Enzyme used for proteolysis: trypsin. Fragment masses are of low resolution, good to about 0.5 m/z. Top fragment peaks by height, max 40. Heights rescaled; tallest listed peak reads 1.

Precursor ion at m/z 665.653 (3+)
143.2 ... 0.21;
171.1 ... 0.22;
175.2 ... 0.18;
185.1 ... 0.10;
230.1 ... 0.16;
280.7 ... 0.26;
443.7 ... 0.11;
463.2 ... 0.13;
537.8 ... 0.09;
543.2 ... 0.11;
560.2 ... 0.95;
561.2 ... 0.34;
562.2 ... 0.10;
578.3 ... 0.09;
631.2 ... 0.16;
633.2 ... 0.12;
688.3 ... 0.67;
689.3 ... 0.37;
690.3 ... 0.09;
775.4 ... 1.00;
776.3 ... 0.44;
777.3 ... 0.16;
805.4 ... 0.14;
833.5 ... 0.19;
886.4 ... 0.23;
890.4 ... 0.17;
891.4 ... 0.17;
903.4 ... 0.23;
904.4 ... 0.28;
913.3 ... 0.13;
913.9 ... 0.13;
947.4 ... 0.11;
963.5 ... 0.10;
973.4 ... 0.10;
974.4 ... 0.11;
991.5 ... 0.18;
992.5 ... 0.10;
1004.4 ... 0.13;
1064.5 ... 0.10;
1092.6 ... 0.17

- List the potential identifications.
  - GLSYRGQAGTTQSGAPC(+57.02)QR (99%)

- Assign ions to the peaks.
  {"y7": 775.4, "y4": 560.2, "y6": 688.3, "y7 M+1": 776.3, "y6 M+1": 689.3, "y4 M+1": 561.2, "y8": 903.4, "y8-NH3": 886.4, "b2": 171.1, "b8": 833.5, "b10": 991.5, "y1": 175.2, "b9": 890.4, "b11": 1092.6, "a3": 230.1, "y5": 631.2, "a8": 805.4, "y9": 1004.4, "y3": 463.2, "y17^2": 913.3, "b10-NH3": 974.4, "y4-NH3": 543.2, "b10-H2O": 973.4, "b10 M+1": 992.5, "b11-H2O^2": 537.8}